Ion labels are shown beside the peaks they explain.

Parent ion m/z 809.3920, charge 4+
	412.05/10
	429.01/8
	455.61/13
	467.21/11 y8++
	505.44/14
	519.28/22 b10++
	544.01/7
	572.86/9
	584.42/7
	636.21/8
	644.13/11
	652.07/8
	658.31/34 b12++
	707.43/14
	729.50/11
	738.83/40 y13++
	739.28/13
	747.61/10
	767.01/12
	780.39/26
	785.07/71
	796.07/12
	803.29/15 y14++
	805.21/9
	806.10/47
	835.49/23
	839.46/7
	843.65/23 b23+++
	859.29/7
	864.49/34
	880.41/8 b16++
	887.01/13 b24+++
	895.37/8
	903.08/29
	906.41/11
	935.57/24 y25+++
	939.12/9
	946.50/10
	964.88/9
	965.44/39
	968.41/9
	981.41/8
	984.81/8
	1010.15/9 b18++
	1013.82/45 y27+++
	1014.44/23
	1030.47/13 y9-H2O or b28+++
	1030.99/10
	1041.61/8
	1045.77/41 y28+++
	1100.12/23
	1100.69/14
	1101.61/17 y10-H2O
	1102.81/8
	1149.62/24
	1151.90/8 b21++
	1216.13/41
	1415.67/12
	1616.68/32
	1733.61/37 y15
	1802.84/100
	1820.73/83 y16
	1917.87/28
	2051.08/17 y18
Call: VPFSVISAHVFMVSQEMEPADKVEVSMIK (99%)
PTMs: none
Theoretical neutral mass: 3233.6175 Da
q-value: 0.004
Organism: Desulfobacula toluolica
Order taken from the database: F3-S4, V5-V10, M17-E18, P19-D21, K22-V23, V25-K29

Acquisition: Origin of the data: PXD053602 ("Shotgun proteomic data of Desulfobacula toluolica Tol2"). Organism of origin: Desulfobacula toluolica Tol2. Sample conditions: strain: Tol2; material: cells. Digest: trypsin. Instrument of acquisition: Bruker Daltonics amaZon series. Fragments were measured at unit resolution, so match them within 0.5 m/z.